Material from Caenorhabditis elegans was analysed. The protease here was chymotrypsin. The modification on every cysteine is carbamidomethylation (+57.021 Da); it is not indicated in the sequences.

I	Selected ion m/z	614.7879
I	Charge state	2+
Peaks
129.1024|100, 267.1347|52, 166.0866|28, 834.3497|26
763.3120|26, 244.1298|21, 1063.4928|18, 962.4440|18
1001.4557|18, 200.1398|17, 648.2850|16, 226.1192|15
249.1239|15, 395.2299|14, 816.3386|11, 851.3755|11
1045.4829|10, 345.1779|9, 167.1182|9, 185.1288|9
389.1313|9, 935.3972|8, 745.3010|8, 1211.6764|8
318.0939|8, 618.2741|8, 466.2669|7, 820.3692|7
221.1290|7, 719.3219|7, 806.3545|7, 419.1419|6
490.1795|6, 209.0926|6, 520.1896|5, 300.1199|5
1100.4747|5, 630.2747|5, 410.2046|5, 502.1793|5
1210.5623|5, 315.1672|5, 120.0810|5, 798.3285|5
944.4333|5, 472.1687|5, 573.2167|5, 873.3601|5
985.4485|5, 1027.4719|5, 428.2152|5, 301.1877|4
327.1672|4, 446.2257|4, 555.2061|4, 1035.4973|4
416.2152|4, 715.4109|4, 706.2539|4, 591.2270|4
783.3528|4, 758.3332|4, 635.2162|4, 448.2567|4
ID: KDTTSDDAKTF (prob. 99%)
PTMs: none
Intensity explained: 59%
Bond coverage: 9 of 10
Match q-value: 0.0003
From protein: Protein disulfide-isomerase 2 (pdi-2, Q17770)
Species: Caenorhabditis elegans
Interpreted peaks:
* 166.0866 = y1
* 267.1347 = y2
* 395.2299 = y3
* 466.2669 = y4
* 783.3528 = y7
* 985.4485 = y9
* 1100.4747 = y10
* 244.1298 = b2
* 345.1779 = b3
* 446.2257 = b4
* 648.2850 = b6
* 763.3120 = b7
* 834.3497 = b8
* 962.4440 = b9
* 1063.4928 = b10
* 249.1239 = y2-H2O
* 448.2567 = y4-H2O
* 226.1192 = b2-H2O
* 327.1672 = b3-H2O
* 428.2152 = b4-H2O
* 630.2747 = b6-H2O
* 745.3010 = b7-H2O
* 816.3386 = b8-H2O
* 944.4333 = b9-H2O
* 1045.4829 = b10-H2O
* 806.3545 = a8
* 1035.4973 = a10
* 200.1398 = internal-AK
* 301.1877 = internal-AKT
* 315.1672 = internal-DAK
* 318.0939 = internal-SDD
* 389.1313 = internal-SDDA
* 416.2152 = internal-DAKT
* 419.1419 = internal-TSDD
* 120.0810 = imm F